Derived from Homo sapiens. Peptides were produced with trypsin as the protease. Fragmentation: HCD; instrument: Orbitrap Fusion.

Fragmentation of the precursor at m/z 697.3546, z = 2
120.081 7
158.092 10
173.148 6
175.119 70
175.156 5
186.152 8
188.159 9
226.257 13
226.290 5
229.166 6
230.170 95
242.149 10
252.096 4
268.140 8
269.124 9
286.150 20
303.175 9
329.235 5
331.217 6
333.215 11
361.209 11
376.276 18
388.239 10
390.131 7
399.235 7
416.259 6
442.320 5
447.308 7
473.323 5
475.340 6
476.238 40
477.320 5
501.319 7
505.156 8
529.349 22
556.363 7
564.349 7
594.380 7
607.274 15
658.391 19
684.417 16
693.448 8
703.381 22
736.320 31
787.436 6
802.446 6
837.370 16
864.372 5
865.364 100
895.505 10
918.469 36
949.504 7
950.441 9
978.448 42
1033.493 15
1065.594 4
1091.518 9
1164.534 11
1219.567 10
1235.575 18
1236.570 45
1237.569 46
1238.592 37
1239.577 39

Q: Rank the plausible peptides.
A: (+229.16)-MDMEEIIQR - near certain, 99%

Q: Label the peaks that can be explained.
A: 158.09 is y1-NH3, 175.12 is y1, 230.17 is intact tag, 242.15 is internal IQ, 286.15 is y2-NH3, 303.18 is y2, 333.22 is a1, 361.21 is b1, 390.13 is internal MEE, 399.24 is y3-NH3, 416.26 is y3, 476.24 is b2, 505.16 is internal DMEE, 529.35 is y4, 607.27 is b3, 658.39 is y5, 736.32 is b4, 787.44 is y6, 837.37 is a5, 865.36 is b5, 918.47 is y7, 978.45 is b6, 1033.49 is y8, 1091.52 is b7, 1219.57 is b8

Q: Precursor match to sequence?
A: The theoretical value, m/z 697.3545, yields a relative error of +0.2 ppm.

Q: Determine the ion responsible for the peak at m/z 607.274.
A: Ion b3 is the peak at m/z 607.274: the first 3 residues (MDM), charge 1+.

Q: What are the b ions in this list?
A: b1, b2, b3, b4, b5, b6, b7 and b8.

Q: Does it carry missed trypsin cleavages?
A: No site was missed.